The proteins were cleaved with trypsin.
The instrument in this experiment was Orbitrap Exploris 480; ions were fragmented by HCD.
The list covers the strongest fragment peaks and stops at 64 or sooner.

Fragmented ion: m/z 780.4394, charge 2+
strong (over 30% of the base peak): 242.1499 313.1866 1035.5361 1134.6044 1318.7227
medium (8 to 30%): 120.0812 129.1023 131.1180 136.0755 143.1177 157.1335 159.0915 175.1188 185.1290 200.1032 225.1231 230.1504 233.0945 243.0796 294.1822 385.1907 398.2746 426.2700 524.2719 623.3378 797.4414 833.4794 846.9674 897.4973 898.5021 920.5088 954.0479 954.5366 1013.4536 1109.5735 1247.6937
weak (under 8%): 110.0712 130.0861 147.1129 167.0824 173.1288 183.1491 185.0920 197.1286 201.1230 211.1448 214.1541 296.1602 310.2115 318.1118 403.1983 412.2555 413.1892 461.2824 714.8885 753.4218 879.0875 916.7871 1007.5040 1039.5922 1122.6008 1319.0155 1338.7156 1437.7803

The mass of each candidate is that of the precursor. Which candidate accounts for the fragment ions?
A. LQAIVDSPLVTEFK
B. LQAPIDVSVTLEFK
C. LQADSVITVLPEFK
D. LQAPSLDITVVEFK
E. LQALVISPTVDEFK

Answer A: LQAIVDSPLVTEFK. Matched b and y ions: 13 for A, 6 for B, 7 for C, 6 for D and 9 for E.

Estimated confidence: 99%
Fragment matches: 120.0812 -> immonium F | 129.1023 -> y1-H2O | 130.0861 -> y1-NH3 | 147.1129 -> y1 | 157.1335 -> internal-AI-CO | 167.0824 -> internal-SP-H2O | 173.1288 -> internal-VT-CO | 183.1491 -> internal-PL-CO | 185.0920 -> internal-SP | 185.1290 -> internal-AI | 200.1032 -> internal-QA | 201.1230 -> internal-VT | 211.1448 -> internal-PL | 214.1541 -> a2 | 225.1231 -> b2-NH3 | 242.1499 -> b2 | 294.1822 -> y2 | 296.1602 -> b3-NH3 | 310.2115 -> internal-PLV | 313.1866 -> b3 | 398.2746 -> a4 | 412.2555 -> internal-QAIV | 426.2700 -> b4 | 524.2719 -> y4 | 623.3378 -> y5 | 714.8885 -> y13-H2O^2 | 833.4794 -> y7 | 920.5088 -> y8 | 1035.5361 -> y9 | 1134.6044 -> y10 | 1247.6937 -> y11 | 1318.7227 -> y12